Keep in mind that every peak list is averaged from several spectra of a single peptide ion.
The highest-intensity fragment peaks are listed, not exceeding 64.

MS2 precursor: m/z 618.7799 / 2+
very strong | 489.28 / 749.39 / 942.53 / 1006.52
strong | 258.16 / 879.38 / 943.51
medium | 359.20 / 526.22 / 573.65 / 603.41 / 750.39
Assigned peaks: 489.28 y4, 749.39 y6 +M[+15.9949]L, 1006.52 y8 +QE, 359.20 b3 +TEQ, 750.39 y6 iso1
Putative IDs:
  TEQEM[+15.9949]LEQGR - probable, 90%
Mods: oxidation on M5
Elemental formula: C48H81N15O21S
Monoisotopic mass: 1235.5452 Da
Bond coverage: 4 of 9
Protein: Hydroxymethylpyrimidine/phosphomethylpyrimidine kinase (thiD, P76422)
Taxon: Escherichia coli
Stretches of unproven order: T1-E2, M5-L6, E7-R10

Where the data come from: Sample source (organism): Escherichia coli. Fragmentation | HCD. The fragment scans are low resolution (about ±0.5 m/z).